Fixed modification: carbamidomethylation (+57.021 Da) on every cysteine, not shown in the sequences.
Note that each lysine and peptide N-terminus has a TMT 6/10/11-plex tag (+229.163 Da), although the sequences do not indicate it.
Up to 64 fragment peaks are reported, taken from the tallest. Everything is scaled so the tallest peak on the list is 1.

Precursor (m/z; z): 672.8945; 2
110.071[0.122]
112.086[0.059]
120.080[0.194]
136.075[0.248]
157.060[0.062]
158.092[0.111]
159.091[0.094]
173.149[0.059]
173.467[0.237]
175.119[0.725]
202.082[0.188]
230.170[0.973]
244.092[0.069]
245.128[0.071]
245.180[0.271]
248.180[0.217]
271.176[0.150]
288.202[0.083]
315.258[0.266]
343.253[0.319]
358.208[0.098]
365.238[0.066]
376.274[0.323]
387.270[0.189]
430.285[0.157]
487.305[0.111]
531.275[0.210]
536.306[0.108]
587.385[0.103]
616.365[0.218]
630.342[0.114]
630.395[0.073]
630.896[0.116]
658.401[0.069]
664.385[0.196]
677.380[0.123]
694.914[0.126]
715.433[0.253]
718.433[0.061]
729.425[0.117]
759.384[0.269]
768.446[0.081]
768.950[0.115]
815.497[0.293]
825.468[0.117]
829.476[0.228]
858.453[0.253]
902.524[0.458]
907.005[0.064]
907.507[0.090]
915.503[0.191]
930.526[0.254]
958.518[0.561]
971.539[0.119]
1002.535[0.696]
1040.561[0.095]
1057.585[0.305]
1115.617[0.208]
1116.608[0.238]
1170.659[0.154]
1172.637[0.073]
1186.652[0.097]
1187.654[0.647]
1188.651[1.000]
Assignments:
230.170 → intact tag
175.119 → y1
1002.535 → y8
958.518 → b6
343.253 → b1
1057.585 → b7
315.258 → a1
930.526 → a6
715.433 → b4
829.476 → b5
616.365 → b3
664.385 → precursor-NH3 2+
915.503 → y7
387.270 → y3
430.285 → b2
1170.659 → b8
271.176 → y2-NH3
729.425 → y6
158.092 → y1-NH3
1040.561 → b7-NH3
159.091 → immonium W
288.202 → y2
112.086 → immonium R-NH3
Top candidate: ISWVNEVLR
ID confidence: 0.99
Lower-ranked matches: -
Modifications: only the fixed ones | Elemental formula: C59[13C]4H102N15[15N]O16 | Theoretical neutral mass: 1343.7764 Da | Mass error: -1.5 ppm | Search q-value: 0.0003 | From protein: Nucleoporin NUP133 (NUP133, G0S9A7) | Measured neutral mass: 1343.774 Da | Stretches of unproven order: none

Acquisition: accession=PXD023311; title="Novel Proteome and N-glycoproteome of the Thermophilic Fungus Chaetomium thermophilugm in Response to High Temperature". The specimen is from Thermochaetoides thermophila. Sample conditions: strain: CGMCC 3.17990; material: mycelium; medium: CCM medium; time: 3 days growth; temperature: 30, 50 and 55 °C mixed in one TMT set; fraction: 7. The peptides come from proteins digested with trypsin. Spectra were recorded on Q Exactive Plus using HCD fragmentation.